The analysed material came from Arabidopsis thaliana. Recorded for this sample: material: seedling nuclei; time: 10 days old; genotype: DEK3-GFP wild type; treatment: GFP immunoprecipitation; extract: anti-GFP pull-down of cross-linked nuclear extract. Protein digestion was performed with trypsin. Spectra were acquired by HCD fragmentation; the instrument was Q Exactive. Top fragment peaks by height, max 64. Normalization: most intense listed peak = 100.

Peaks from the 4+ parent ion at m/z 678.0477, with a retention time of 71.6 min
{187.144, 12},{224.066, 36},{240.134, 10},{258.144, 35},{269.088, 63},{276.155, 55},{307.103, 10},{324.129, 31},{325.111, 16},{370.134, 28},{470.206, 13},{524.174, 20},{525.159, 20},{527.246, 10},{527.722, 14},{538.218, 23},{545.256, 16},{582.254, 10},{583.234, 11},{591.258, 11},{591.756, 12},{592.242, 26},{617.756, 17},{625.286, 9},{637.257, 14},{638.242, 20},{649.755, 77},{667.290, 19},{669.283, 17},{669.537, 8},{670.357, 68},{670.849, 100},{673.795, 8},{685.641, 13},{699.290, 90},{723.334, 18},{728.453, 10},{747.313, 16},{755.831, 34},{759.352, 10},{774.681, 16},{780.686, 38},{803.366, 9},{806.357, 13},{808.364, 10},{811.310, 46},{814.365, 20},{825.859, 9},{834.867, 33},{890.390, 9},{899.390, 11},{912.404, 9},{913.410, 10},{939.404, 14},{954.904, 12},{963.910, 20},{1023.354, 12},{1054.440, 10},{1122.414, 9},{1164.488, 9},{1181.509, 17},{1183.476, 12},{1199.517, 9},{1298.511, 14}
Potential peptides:
1. D[Dehydrated]GNTGDIKEEGTLVDEDKGTDM[Oxidation]DEK: favoured
2. DGNTGD[Dehydrated]IKEEGTLVDEDKGTDM[Oxidation]DEK: outside chance
Measured neutral mass: 2708.162 Da
Assigned peaks for the leading candidate: [(276.16, "y2 +EK"), (538.22, "y4 +M[Oxidation]D"), (811.31, "y7 +GTD"), (939.40, "y8 +K"), (470.21, "y8 2+"), (1054.44, "y9 +D"), (527.72, "y9 2+"), (1183.48, "y10 +E"), (592.24, "y10 2+"), (1298.51, "y11 +D"), (649.76, "y11 2+"), (699.29, "y12 2+ +V"), (755.83, "y13 2+ +L"), (806.36, "y14 2+ +T"), (834.87, "y15 2+ +G"), (899.39, "y16 2+ +E"), (963.91, "y17 2+ +E"), (685.64, "y18 3+ +K"), (723.33, "y19 3+ +I"), (780.69, "y21 3+ +GD"), (814.37, "y22 3+ +T"), (269.09, "b3 +D[Dehydrated]GN"), (370.13, "b4 +T"), (912.40, "b9"), (1199.52, "b12 +EGT"), (258.14, "y2-H2O"), (583.23, "y10-H2O 2+"), (617.76, "y11-CH4SO 2+"), (667.29, "y12-CH4SO 2+"), (747.31, "y13-NH3 2+"), (825.86, "y15-H2O 2+"), (890.39, "y16-H2O 2+"), (954.90, "y17-H2O 2+"), (524.17, "b6-H2O"), (525.16, "b6-NH3"), (637.26, "b7-H2O"), (638.24, "b7-NH3"), (1181.51, "b12-H2O"), (591.26, "b12-H2O 2+"), (673.80, "parent-NH3 4+"), (591.76, "b12-H2O 2+ 13C"), (913.41, "b9 13C")]